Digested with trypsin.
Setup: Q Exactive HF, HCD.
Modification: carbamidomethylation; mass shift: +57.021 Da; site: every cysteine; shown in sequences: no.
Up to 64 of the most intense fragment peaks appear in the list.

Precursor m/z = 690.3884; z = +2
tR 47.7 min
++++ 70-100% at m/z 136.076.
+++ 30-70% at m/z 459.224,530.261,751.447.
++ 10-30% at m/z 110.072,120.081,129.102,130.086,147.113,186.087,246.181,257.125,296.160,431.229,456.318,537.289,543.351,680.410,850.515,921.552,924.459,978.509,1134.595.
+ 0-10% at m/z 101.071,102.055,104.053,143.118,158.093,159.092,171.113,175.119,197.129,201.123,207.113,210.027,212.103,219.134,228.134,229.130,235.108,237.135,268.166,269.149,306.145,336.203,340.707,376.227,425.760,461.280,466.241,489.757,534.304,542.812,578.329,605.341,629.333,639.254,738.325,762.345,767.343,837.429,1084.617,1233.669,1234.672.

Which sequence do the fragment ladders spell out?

The precursor m/z of 690.3884 at charge 2+ translates to a neutral mass of 1378.762 Da.

y ions read from the C-terminal end; the starting point is water plus a proton (19.018):
y1 147.113: +128.095 = K
y2 246.181: +99.068 = V
y4 456.318: +210.137 = a gap, perhaps L/I + P
y5 543.351: +87.033 = S
y6 680.410: +137.059 = H
y7 751.447: +71.037 = A
y8 850.515: +99.068 = V
y9 921.552: +71.037 = A
y10 1084.617: +163.065 = Y
From the final y ion to the full peptide (MH+): 295.15 = a gap that this step does not resolve

We read the b series from the N-terminus, starting from a proton (1.007):
b? 296.160: +295.153 = a gap that this step does not resolve
b? 459.224: +163.064 = Y
b? 530.261: +71.037 = A
b? 629.333: +99.072 = V
b? 837.429: +208.096 = a gap, perhaps A + H
b? 924.459: +87.030 = S
b? 1134.595: +210.136 = a gap, perhaps L/I + P
b? 1233.669: +99.074 = V
Spacing between the final b ion and MH+ minus water: 128.09 = K

Reading, N- to C-terminus: {295.153}YAVAHS{210.136}VK (unresolved stretches are given as masses).

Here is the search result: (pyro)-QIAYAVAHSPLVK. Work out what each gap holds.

295.153 Da is (pyro)-QIA, whose residues add up to 295.153.
210.136 Da is PL, whose residues add up to 210.137.
The peptide's calculated mass is 1378.761 Da.

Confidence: 0.99
Ions assigned:
147.113  y1 +K
246.181  y2 +V
456.318  y4 +PL
543.351  y5 +S
680.410  y6 +H
340.707  y6^2
751.447  y7 +A
376.227  y7^2
850.515  y8 +V
425.760  y8^2
921.552  y9 +A
461.280  y9^2
1084.617  y10 +Y
542.812  y10^2
578.329  y11^2 +A
296.160  b3 +(pyro)-QIA
459.224  b4 +Y
530.261  b5 +A
629.333  b6 +V
837.429  b8 +AH
924.459  b9 +S
1134.595  b11 +PL
1233.669  b12 +V
129.102  y1-18
130.086  y1-17
207.113  b2-18
197.129  a2
268.166  a3
431.229  a4
143.118  AV-28 internal
171.113  AV internal
235.108  AY internal
306.145  AYA internal
101.071  imm Q
110.072  imm H
136.076  imm Y
1234.672  b12 13C